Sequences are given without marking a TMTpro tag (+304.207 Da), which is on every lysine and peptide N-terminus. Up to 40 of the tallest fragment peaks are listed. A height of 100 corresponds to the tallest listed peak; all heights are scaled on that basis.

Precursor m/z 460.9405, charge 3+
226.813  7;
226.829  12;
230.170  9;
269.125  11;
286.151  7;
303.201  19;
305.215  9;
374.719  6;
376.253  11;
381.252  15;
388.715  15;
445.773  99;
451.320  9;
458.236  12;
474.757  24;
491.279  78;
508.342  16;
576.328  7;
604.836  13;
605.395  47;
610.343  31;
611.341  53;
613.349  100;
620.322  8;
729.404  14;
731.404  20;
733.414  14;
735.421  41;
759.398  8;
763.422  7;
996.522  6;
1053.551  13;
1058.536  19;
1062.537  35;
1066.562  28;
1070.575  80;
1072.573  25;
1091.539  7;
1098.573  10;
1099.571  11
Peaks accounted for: 451.320: y(1); 508.342: y(2); 605.395: y(3); 303.201: y(3)++; 381.252: y(4)++; 445.773: y(5)++; 376.253: b(1); 491.279: b(2); 620.322: b(3); 388.715: b(4)++; 759.398: b(4)-NH3; 305.215: cleaved tag
Ranked matches:
- ADERPGK: 99%
Molecular formula: C47[13C]14H103N13[15N]4O18
Calculated monoisotopic mass: 1379.8018 Da
Matched intensity: 35%
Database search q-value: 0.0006
Order not fixed by the main ion series: none

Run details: Digestion was done with trypsin. Spectra were acquired on Orbitrap Fusion Lumos.